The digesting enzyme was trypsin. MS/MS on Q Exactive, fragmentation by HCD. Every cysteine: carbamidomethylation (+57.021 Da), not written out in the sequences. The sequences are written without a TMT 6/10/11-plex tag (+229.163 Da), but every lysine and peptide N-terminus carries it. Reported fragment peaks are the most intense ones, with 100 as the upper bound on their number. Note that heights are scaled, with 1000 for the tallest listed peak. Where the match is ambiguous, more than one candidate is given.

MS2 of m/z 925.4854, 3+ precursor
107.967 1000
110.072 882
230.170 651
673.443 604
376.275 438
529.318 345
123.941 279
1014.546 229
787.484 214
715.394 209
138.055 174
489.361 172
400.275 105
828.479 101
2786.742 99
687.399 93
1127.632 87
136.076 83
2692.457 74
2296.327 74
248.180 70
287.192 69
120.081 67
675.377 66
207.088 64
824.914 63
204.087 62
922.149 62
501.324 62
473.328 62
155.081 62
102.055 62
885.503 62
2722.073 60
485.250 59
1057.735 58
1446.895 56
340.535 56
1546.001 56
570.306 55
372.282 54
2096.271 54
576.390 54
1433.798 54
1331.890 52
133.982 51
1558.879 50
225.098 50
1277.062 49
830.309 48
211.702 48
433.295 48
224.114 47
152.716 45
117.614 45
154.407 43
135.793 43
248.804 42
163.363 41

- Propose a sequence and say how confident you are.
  {"GLEWIGEINHSGSTNYNPSLK": "firm"}

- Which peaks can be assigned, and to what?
  102.055 Imm-E, 110.072 Imm-H, 136.076 Imm-Y, 207.088 internal HS-H2O, 225.098 internal HS, 230.170 tag ion, 287.192 b1, 372.282 a2, 376.275 y1, 400.275 b2, 489.361 y2, 501.324 a3, 529.318 b3, 576.390 y3, 673.443 y4, 687.399 a4, 715.394 b4, 787.484 y5, 828.479 b5, 885.503 b6, 1014.546 b7, 1127.632 b8

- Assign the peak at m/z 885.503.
  At m/z 885.503 the ion is b6, which denotes the first 6 residues (GLEWIG), charge 1+.